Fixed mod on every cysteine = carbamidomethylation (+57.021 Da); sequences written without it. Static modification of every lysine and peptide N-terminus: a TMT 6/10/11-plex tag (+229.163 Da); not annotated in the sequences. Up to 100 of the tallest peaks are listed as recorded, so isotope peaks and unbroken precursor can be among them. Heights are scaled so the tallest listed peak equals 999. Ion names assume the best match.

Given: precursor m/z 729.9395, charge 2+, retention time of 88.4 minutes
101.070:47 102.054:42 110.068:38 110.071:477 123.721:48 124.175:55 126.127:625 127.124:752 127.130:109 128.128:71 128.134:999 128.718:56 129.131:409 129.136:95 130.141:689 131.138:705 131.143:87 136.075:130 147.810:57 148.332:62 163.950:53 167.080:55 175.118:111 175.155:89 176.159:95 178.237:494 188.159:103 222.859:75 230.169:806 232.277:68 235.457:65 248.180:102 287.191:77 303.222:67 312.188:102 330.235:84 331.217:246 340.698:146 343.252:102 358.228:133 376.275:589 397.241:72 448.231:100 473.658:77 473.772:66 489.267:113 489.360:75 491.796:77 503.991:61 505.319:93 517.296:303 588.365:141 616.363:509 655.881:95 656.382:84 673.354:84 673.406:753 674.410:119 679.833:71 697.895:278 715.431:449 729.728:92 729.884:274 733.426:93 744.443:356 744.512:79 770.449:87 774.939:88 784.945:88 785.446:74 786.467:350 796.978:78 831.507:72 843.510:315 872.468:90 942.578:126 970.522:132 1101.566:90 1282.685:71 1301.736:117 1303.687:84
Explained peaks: y1+ +K (376.275), y2+ +E (505.319), y4+ +PA (673.406), y5+ +A (744.443), y6+ +V (843.510), y7+ +V (942.578), b1+ +T (331.217), b2+ +W (517.296), b3+ +V (616.363), b4+ +V (715.431), b5+ +A (786.467), a1+ (303.222), a3+ (588.365), imm. E (102.054), cleaved tag (230.169), tag reporter (126.127), tag reporter (127.124), tag reporter (127.130), tag reporter (128.128), tag reporter (128.134), tag reporter (129.131), tag reporter (129.136), tag reporter (130.141), tag reporter (131.138), tag reporter (131.143), y4+ isotope (674.410)
Potential peptides:
1. TWVVAPAEK, 99%
Molecular formula: C63[13C]8H113N13[15N]2O17; Calculated mass: 1457.8648 Da; Matched intensity: 63%; Source protein: Epidermal growth factor receptor pathway substrate 15 (EPS15, A0ABI7YZM7); Organism: Felis catus; Measured neutral mass: 1457.864 Da

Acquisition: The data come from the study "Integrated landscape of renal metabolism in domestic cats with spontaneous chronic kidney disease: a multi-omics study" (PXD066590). The specimen is from Felis catus. Sample conditions: material: kidney cortex. Protein digestion was performed with trypsin. For these measurements the instrument was Orbitrap Fusion Lumos.